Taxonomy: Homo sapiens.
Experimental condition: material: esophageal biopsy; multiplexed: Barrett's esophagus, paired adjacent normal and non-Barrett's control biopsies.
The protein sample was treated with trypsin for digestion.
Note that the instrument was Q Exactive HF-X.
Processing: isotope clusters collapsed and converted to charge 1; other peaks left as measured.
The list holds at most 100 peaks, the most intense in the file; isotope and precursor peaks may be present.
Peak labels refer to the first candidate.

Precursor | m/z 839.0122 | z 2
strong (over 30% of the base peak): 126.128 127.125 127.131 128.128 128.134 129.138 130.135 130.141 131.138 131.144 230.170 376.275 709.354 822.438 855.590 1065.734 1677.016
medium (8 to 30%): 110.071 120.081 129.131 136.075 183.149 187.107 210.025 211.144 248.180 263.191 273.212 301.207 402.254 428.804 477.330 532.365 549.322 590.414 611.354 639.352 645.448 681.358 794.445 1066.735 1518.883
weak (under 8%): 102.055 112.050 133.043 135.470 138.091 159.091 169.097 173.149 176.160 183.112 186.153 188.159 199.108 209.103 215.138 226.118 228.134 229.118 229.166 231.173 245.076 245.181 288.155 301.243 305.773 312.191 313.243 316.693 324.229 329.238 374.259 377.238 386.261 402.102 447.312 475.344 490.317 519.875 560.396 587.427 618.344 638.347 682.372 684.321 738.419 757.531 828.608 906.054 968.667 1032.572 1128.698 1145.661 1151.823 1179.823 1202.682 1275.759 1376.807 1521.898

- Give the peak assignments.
  376.28 (y1), 475.34 (y2), 532.37 (y3), 645.45 (y4), 855.59 (y6), 968.67 (y7), 1128.70 (y8), 1275.76 (y9), 1376.81 (y10), 301.21 (b1), 402.25 (b2), 549.32 (b3), 709.35 (b4), 822.44 (b5), 1032.57 (b7), 1145.66 (b8), 1202.68 (b9), 273.21 (a1), 374.26 (a2), 681.36 (a4), 794.45 (a5), 1677.02 (p), 324.23 (internal LPI), 120.08 (immonium F), 133.04 (immonium C(cam)), 230.17 (cleaved tag), 126.13 (reporter), 127.13 (reporter), 127.13 (reporter), 128.13 (reporter), 128.13 (reporter), 129.13 (reporter), 129.14 (reporter), 130.14 (reporter), 130.14 (reporter), 131.14 (reporter), 131.14 (reporter), 231.17 (cleaved tag 13C)

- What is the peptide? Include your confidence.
  [TMT6plex]-ATFC[Carbamidomethyl]LPILGVK[TMT6plex], 99%

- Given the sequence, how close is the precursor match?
  The computed m/z is 839.0123; the error is therefore -0.1 ppm.

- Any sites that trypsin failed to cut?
  No, none.